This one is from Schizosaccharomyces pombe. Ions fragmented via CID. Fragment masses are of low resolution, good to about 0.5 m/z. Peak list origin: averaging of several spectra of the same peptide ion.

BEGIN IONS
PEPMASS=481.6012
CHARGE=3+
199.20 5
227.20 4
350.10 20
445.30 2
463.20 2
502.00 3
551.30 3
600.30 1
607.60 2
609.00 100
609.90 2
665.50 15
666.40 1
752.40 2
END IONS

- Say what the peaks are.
  752.40 y6, 502.00 y8^2+, 551.30 y9^2+, 609.00 y10^2+, 665.50 y11^2+, 227.20 b2, 199.20 a2

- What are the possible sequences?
  LLDVLHYAELEK (prob. 99%)

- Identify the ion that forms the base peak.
  The signal at m/z 609.00 is annotated y10^2+: the last 10 residues (DVLHYAELEK), charge 2+.